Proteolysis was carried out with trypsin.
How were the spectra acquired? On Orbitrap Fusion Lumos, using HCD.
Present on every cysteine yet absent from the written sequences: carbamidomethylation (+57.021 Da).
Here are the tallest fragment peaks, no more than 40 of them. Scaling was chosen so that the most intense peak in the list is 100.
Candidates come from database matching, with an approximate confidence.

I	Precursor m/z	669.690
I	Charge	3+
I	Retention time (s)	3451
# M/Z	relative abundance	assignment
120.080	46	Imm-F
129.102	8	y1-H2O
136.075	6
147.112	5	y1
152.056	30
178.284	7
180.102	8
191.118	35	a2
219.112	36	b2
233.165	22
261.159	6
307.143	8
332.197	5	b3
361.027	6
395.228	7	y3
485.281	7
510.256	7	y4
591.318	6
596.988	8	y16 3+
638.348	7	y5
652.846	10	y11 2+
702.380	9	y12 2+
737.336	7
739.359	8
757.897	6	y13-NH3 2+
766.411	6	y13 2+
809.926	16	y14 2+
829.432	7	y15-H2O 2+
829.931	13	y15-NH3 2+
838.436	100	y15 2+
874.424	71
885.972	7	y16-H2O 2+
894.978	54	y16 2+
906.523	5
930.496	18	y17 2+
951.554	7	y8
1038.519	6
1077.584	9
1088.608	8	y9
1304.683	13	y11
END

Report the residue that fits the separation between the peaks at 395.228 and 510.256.
Between the peaks lies a gap of 115.028, matching aspartate (D), for which the residue mass is 115.027.

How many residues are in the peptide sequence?
18 residues long.

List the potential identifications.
{"FAIGSQVSEHSIIKDFTK": 0.99}